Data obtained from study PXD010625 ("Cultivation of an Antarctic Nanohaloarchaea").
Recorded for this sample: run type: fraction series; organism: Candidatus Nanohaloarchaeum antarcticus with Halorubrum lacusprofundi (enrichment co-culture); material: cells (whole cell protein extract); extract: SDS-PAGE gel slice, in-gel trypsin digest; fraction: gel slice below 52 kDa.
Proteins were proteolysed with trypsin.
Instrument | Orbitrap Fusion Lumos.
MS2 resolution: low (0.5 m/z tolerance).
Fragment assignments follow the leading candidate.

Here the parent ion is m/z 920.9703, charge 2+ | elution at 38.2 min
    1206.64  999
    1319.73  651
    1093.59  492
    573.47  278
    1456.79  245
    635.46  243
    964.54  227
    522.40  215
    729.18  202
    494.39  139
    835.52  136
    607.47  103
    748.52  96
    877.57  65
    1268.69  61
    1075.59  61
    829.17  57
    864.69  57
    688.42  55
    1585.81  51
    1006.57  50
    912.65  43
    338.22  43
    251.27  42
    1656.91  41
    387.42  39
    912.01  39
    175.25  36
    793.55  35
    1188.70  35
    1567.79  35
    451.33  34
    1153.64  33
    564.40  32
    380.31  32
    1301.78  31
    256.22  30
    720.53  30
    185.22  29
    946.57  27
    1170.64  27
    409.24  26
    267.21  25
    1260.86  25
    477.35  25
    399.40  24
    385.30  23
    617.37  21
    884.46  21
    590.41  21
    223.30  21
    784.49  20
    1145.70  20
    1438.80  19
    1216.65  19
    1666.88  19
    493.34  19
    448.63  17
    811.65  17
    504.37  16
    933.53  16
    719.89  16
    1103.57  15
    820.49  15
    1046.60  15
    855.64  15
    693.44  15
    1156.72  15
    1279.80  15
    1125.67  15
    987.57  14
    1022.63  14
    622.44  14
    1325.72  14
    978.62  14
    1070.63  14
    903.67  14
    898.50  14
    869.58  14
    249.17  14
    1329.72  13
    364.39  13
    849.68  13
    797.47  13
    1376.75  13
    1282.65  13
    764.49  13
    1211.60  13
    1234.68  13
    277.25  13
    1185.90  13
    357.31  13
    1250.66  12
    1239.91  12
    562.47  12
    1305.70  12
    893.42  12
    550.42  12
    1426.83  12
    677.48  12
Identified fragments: 175.25 y(1), 387.42 y(3), 573.47 y(5), 688.42 y(6), 835.52 y(7), 964.54 y(8), 1093.59 y(9), 1206.64 y(10), 1319.73 y(11), 1456.79 y(12), 729.18 y(12)(2+), 1585.81 y(13), 793.55 y(13)(2+), 1656.91 y(14), 829.17 y(14)(2+), 864.69 y(15)(2+), 185.22 b(2), 385.30 b(4), 522.40 b(5), 635.46 b(6), 748.52 b(7), 877.57 b(8), 1006.57 b(9), 1153.64 b(10), 1268.69 b(11), 1325.72 b(12), 946.57 y(8)-H2O, 1075.59 y(9)-H2O, 1188.70 y(10)-H2O, 1301.78 y(11)-H2O, 617.37 b(6)-H2O, 494.39 a(5), 607.47 a(6), 720.53 a(7), 912.01 parent-H2O(2+)
Top candidate: LAAEHLLEEFDGELVR (0.90)
Modified residues: none; Formula: C82H129N21O27; Precursor mass error: -5.8 ppm; Share of listed intensity explained: 80%; Bonds covered: 14 of 15; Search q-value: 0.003; Neutral mass: 1839.926 Da